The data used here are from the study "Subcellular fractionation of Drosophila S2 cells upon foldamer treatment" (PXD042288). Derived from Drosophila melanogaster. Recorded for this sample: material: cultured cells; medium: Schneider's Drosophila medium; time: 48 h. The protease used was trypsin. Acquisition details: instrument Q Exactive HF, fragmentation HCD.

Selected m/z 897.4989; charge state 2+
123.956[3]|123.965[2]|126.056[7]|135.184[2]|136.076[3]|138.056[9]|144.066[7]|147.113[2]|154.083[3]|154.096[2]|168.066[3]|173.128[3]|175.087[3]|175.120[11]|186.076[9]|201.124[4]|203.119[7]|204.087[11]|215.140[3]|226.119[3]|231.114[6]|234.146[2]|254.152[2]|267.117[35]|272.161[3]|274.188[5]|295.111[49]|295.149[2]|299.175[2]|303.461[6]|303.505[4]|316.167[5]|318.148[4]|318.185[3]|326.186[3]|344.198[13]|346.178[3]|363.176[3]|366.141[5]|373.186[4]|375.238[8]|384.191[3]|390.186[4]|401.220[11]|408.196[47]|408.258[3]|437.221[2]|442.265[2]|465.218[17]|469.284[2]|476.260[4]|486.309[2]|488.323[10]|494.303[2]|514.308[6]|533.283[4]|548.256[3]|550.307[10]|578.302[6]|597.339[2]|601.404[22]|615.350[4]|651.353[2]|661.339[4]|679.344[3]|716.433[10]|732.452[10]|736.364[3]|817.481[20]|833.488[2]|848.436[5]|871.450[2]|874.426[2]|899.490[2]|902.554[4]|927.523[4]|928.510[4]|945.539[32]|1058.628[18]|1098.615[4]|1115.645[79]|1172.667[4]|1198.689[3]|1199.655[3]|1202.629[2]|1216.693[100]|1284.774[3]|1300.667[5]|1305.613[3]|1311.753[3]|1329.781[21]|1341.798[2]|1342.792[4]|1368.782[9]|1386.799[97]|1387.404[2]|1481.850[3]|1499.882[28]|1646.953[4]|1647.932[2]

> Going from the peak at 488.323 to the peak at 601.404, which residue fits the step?
Peak-to-peak difference 113.081; matches leucine or isoleucine (L/I), residue mass 113.084.

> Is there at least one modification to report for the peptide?
Yes, report oxidation on M1.

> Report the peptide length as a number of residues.
Peptide length = 16 residues.

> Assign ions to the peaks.
| m/z | ion |
|---|---|
| 173.128 | internal-TV-CO |
| 175.120 | y1+ |
| 201.124 | internal-TV |
| 215.140 | internal-LT |
| 231.114 | b2-CH4SO+ |
| 254.152 | internal-GLT-H2O |
| 267.117 | a2+ |
| 272.161 | internal-GLT |
| 274.188 | y2+ |
| 295.111 | b2+ |
| 299.175 | internal-GLQ |
| 318.185 | internal-FLG |
| 344.198 | b3-CH4SO+ |
| 375.238 | y3+ |
| 390.186 | b3-H2O+ |
| 401.220 | b4-CH4SO+ |
| 408.196 | b3+ |
| 437.221 | a4+ |
| 465.218 | b4+ |
| 488.323 | y4+ |
| 514.308 | b5-CH4SO+ |
| 550.307 | a5+ |
| 578.302 | b5+ |
| 601.404 | y5+ |
| 615.350 | b6-CH4SO+ |
| 651.353 | a6+ |
| 661.339 | b6-H2O+ |
| 679.344 | b6+ |
| 716.433 | y6+ |
| 817.481 | y7+ |
| 927.523 | y8-H2O+ |
| 928.510 | y8-NH3+ |
| 945.539 | y8+ |
| 1058.628 | y9+ |
| 1098.615 | y10-NH3+ |
| 1115.645 | y10+ |
| 1198.689 | y11-H2O+ |
| 1216.693 | y11+ |
| 1329.781 | y12+ |
| 1368.782 | y13-H2O+ |
| 1386.799 | y13+ |
| 1499.882 | y14+ |
| 1646.953 | y15+ |

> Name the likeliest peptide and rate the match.
M[+15.9949]FLGLTGLQTDILTVR
Confidence in the match: 99%

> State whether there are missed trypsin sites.
No site was missed.

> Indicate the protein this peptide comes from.
Proteasome subunit beta type-3 (Prosbeta3, Q9XYN7), residues 49 to 64.